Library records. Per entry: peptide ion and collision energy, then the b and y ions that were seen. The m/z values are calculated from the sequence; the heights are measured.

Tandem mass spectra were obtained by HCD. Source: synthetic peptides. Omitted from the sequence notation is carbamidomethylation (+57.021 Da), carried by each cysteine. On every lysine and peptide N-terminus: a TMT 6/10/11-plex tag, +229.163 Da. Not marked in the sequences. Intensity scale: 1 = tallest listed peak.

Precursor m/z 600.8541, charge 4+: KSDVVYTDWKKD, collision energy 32
395.247 1.00 (b3 2+);
444.781 0.20 (b4 2+);
494.316 0.30 (b5 2+);
517.824 1.00 (y4 2+);
575.847 0.20 (b6 2+);
625.861 0.10 (y6 2+);
683.885 0.60 (b8 2+);
707.393 0.20 (y7 2+);
756.927 0.10 (y8 2+);
806.461 0.30 (y9 2+)

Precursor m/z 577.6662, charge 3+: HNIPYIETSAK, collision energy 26
267.676 0.02 (y3 2+);
297.682 0.24 (b3 2+);
318.200 0.04 (y4 2+);
346.208 0.22 (b4 2+);
367.229 0.02 (b1);
376.276 0.51 (y1);
427.740 0.42 (b5 2+);
447.313 0.40 (y2);
481.272 0.11 (b2);
484.282 0.18 (b6 2+);
534.345 0.47 (y3);
548.803 0.33 (b7 2+);
569.321 0.18 (y8 2+);
594.356 1.00 (b3);
599.327 0.09 (b8 2+);
635.393 0.51 (y4);
678.361 0.04 (b10 2+);
764.435 0.42 (y5);
854.472 0.29 (b5);
877.519 0.13 (y6);
967.556 0.11 (b6);
1040.583 0.02 (y7);
1096.599 0.07 (b7);
1137.635 0.04 (y8)

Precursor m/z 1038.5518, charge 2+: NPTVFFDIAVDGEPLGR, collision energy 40
175.119 0.22 (y1);
232.140 0.07 (y2);
344.213 0.90 (b1);
345.224 0.07 (y3);
441.266 0.10 (b2);
442.277 0.79 (y4);
542.314 0.29 (b3);
571.320 0.02 (y5);
628.341 1.00 (y6);
641.382 0.21 (b4);
743.368 0.05 (y7);
788.450 0.09 (b5);
842.437 0.03 (y8);
913.474 0.05 (y9);
935.519 0.02 (b6);
1026.558 0.21 (y10);
1050.546 0.14 (b7);
1141.585 0.03 (y11);
1163.630 0.02 (b8);
1234.667 0.01 (b9);
1288.653 0.03 (y12);
1435.722 0.03 (y13)

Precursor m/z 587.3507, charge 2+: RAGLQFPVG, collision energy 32
175.108 0.06 (y2);
272.160 0.79 (y3);
314.211 0.04 (b4 2+);
378.240 0.45 (b5 2+);
386.271 0.06 (b1);
419.229 0.16 (y4);
451.774 0.77 (b6 2+);
457.308 0.01 (b2);
500.301 1.00 (b7 2+);
514.330 0.02 (b3);
549.835 0.56 (b8 2+);
627.414 0.10 (b4);
755.473 0.45 (b5);
902.541 0.68 (b6)

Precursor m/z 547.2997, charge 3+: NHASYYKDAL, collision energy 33
132.102 0.09 (y1);
203.139 0.05 (y2);
241.140 0.71 (b2 2+);
276.658 0.70 (b3 2+);
320.174 1.00 (b4 2+);
344.213 0.13 (b1);
401.706 0.18 (b5 2+);
481.272 0.68 (b2);
483.238 0.04 (b6 2+);
552.309 0.14 (b3);
639.341 0.17 (b4);
661.867 0.07 (b7 2+);
675.424 0.38 (y4);
719.380 0.14 (b8 2+);
754.899 0.04 (b9 2+);
802.405 0.11 (b5);
838.487 0.41 (y5);
1001.551 0.18 (y6);
1088.583 0.24 (y7)

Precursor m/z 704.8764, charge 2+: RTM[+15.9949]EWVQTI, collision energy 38
132.102 0.52 (y1);
233.150 0.85 (y2);
361.208 0.20 (y3);
382.202 0.65 (b4 2+);
386.271 0.15 (b1);
475.242 0.77 (b5 2+);
524.776 0.65 (b6 2+);
588.805 1.00 (b7 2+);
639.329 0.20 (b8 2+);
763.397 0.20 (b4);
949.476 0.22 (b5);
1048.545 0.32 (b6);
1176.603 0.15 (b7)

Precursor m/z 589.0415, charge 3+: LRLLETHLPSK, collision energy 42
250.181 0.02 (b2 2+);
280.684 0.08 (y3 2+);
343.254 0.04 (b1);
363.265 0.01 (b4 2+);
376.276 0.37 (y1);
427.787 0.12 (b5 2+);
463.308 0.26 (y2);
478.311 0.11 (b6 2+);
499.355 0.03 (b2);
546.840 0.25 (b7 2+);
560.361 1.00 (y3);
603.382 0.02 (b8 2+);
612.439 0.01 (b3);
673.445 0.09 (y4);
725.523 0.01 (b4);
854.566 0.11 (b5);
955.614 0.11 (b6);
1092.673 0.04 (b7)

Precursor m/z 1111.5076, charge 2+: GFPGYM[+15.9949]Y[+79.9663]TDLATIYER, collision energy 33
175.119 0.27 (y1);
287.192 0.33 (b1);
304.162 0.05 (y2);
434.260 1.00 (b2);
467.225 0.15 (y3);
531.313 0.03 (b3);
580.309 0.09 (y4);
588.334 0.10 (b4);
681.357 0.08 (y5);
736.312 0.01 (y11 2+);
751.398 0.13 (b5);
752.394 0.15 (y6);
865.478 0.38 (y7);
894.881 0.07 (y14 2+);
898.433 0.03 (b6);
968.415 0.02 (y15 2+);
980.505 0.06 (y8);
1081.552 0.04 (y9);
1324.582 0.02 (y10);
1357.537 0.06 (b9);
1471.617 0.02 (y11);
1788.755 0.04 (y14)